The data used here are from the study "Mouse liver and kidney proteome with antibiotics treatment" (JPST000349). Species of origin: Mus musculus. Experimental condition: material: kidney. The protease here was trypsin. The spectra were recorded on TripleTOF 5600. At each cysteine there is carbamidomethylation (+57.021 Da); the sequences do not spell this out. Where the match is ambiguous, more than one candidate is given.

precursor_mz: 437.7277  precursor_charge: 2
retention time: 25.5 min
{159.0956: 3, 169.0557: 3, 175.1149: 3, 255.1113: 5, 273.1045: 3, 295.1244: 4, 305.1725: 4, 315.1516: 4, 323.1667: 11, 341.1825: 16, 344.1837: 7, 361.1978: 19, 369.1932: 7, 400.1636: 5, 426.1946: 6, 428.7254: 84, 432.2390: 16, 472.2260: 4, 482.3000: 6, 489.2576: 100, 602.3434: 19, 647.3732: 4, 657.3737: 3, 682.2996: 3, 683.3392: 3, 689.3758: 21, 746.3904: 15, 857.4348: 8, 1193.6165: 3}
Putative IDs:
1. QGSIGAWR (confidence 99%)
Formula: C38H59N13O11
Theoretical neutral mass: 873.4457 Da
Precursor error: -5.5 ppm
Share of listed intensity explained: 75%
Order not shown by the fragments: W7-R8
Identified fragments: 255.1113: b3-H2O, 361.1978: y2, 426.1946: b5-NH3, 428.7254: precursor-H2O 2+, 432.2390: y3, 472.2260: y4-NH3, 489.2576: y4, 602.3434: y5, 689.3758: y6, 746.3904: y7